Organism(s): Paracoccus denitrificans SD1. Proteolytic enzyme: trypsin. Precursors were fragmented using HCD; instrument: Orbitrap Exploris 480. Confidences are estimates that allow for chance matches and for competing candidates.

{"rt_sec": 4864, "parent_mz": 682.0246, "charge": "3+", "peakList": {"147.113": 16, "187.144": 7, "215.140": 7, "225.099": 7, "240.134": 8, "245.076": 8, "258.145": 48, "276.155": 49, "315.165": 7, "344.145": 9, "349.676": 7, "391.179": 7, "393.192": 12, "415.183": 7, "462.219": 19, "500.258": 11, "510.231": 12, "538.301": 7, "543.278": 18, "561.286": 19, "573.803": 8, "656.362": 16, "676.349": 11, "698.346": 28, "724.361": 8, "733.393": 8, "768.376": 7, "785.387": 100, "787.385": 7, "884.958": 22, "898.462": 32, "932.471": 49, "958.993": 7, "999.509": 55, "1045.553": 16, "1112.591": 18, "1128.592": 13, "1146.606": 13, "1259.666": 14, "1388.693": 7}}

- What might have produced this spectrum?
  KADEVLEFLTISHVADEK, firm, 99%

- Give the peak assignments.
  147.113: y1
187.144: internal-LT-CO
215.140: internal-LT
225.099: internal-SH
245.076: internal-DE
258.145: y2-H2O
276.155: y2
315.165: b3
344.145: internal-DEV
349.676: y6++
391.179: y3
393.192: y7++
415.183: internal-ADEV
462.219: y4
500.258: y9++
543.278: b5
561.286: y5
573.803: b10++
656.362: b6
676.349: p-NH3+++
698.346: y6
733.393: b13-H2O++
768.376: b7-NH3
884.958: b16++
898.462: y8
932.471: b8
999.509: y9
1045.553: b9
1112.591: y10
1128.592: b10-H2O
1146.606: b10
1388.693: y12

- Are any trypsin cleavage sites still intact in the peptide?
  Yes, 1: after K1.

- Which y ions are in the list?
  y1, y2, y3, y4, y5, y6, y7, y8, y9, y10 and y12.

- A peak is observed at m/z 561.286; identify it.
  m/z 561.286 = y5; the last 5 residues (VADEK), charge 1+.